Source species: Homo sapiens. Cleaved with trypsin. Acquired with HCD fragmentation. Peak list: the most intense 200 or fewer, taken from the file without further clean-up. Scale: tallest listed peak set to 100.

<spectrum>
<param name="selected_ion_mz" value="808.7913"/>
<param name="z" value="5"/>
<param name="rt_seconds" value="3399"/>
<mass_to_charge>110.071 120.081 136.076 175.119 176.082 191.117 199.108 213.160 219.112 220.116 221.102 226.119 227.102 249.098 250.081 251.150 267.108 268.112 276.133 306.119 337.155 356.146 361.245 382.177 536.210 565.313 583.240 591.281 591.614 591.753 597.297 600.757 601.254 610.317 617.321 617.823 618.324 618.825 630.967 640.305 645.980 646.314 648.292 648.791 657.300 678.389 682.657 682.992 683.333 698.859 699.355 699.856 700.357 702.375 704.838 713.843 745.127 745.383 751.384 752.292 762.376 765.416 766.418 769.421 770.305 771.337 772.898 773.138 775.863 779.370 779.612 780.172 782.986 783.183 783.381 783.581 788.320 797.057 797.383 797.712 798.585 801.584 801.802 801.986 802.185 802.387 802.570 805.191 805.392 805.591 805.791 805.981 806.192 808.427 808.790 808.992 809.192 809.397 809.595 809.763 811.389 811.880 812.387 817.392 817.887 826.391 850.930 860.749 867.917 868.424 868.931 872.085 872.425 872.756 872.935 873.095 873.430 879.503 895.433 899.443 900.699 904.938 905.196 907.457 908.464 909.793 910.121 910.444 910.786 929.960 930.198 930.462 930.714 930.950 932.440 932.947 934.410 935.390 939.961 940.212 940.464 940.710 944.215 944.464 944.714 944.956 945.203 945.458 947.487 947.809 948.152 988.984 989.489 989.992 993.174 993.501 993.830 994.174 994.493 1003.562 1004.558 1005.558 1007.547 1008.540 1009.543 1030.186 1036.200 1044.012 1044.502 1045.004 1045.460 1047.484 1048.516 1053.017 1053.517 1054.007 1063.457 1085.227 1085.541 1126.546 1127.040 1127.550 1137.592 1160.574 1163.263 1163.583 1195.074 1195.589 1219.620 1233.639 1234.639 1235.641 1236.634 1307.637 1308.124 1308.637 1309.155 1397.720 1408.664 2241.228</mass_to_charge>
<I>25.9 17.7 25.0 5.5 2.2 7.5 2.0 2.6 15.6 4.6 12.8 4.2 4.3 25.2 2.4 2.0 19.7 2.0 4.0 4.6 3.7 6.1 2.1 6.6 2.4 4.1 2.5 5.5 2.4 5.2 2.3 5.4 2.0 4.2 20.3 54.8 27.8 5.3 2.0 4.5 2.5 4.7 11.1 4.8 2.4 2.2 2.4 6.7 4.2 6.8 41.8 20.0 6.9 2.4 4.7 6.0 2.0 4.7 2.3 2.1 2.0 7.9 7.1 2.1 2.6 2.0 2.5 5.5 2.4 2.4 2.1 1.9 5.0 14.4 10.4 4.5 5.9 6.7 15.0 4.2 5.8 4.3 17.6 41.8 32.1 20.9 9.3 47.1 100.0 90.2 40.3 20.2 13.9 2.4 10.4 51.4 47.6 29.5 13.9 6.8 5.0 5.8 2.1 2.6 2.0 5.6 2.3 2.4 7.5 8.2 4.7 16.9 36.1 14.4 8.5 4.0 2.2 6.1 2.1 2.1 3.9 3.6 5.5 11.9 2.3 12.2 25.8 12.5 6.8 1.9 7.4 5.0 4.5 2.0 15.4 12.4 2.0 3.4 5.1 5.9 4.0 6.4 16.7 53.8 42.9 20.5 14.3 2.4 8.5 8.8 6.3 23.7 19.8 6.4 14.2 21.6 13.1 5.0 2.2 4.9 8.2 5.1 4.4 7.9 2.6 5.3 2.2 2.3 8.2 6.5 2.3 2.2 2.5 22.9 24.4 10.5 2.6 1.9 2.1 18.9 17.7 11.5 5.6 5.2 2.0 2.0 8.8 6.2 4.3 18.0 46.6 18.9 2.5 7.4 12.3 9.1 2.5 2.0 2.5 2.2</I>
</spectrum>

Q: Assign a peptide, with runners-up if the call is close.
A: EHGTESFFQHLLPQHFQLELAQRDEDENVNIYR (confident)

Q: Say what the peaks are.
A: prec-17(5+) = 805.392; prec-17(5+) iso1 = 805.591; prec-18(5+) = 805.191; prec-17(5+) iso2 = 805.791; y21(3+) iso1 = 872.425; immonium H = 110.071; y22(3+) iso1 = 910.121; b2-18 = 249.098; immonium Y = 136.076; y17(2+) iso1 = 1053.517; y16(2+) = 988.984; y17(2+) = 1053.017; y24(3+) iso1 = 993.501; y13-18(2+) = 802.387; y16(2+) iso1 = 989.489; b2 = 267.108; y18(2+) = 1126.546; immonium F = 120.081; y18(2+) iso1 = 1127.040; y21(3+) = 872.085; y15(2+) = 932.440; y32(5+) iso1 = 783.183; y21(3+) iso2 = 872.756; y24(3+) = 993.174; y24(3+) iso2 = 993.830; y15(2+) iso1 = 932.947; y22(3+) = 909.793; y7 = 907.457; y18(2+) iso2 = 1127.550; b11-18(2+) = 648.292; y32(5+) iso2 = 783.381; prec(5+) = 808.790; y19(2+) = 1195.074; y23(3+) = 947.487; y14(2+) iso1 = 868.424; y17-17(2+) = 1044.502; y14(2+) = 867.917; y21(2+) = 1307.637; y19(3+) = 797.057; int SFF = 382.177; y17-17(2+) iso1 = 1045.004; y16(2+) iso2 = 989.992; b12(2+) = 713.843; b7 = 788.320; b14(2+) = 826.391; y1 = 175.119; b10(2+) = 600.757; b10-18(2+) = 591.753; y32(5+) = 782.986; y13(2+) = 811.389; b11-18(2+) iso1 = 648.791; y14(2+) iso2 = 868.931; b12-18(2+) = 704.838; b16(3+) iso1 = 646.314; b3-18 = 306.119; y32(5+) iso3 = 783.581; y4 = 565.313; y21(3+) iso3 = 873.095; b8 = 935.390; b7-18 = 770.305; b14-18(2+) = 817.392; b9 = 1063.457; b16(3+) = 645.980; b12-18 = 1408.664; b5-18 = 536.210; b11(2+) = 657.300; y12(2+) = 775.863; y17-18(2+) = 1044.012; y18(3+) = 751.384; y7 iso1 = 908.464; b10(2+) iso1 = 601.254; b13(2+) = 762.376; b14-18(2+) iso1 = 817.887; b2 iso1 = 268.112